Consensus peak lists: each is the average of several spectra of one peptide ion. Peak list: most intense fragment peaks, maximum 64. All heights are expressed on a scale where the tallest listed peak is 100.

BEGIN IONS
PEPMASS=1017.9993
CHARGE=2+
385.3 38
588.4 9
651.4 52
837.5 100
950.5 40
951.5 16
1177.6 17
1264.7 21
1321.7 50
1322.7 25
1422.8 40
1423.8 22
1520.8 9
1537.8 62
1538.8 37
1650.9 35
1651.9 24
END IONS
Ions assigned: 651.4 = y5, 837.5 = y6 +W, 950.5 = y7 +I, 1177.6 = y9 +NL, 1264.7 = y10 +S, 1321.7 = y11 +G, 1422.8 = y12 +T, 1537.8 = y13 +D, 1650.9 = y14 +I, 385.3 = b4, 1520.8 = y13-NH3, 951.5 = y7 M+1, 1322.7 = y11 M+1, 1423.8 = y12 M+1, 1538.8 = y13 M+1, 1651.9 = y14 M+1
Top hit: AEAIIDTGSNLIWTQC[Carbamidomethyl]SR, confident, 99%
PTMs: carbamidomethylation on C16
Monoisotopic mass: 2033.9840 Da

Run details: Sampled organism(s): Zea mays. Precursors were fragmented using HCD. Fragment tolerance: 0.5 m/z.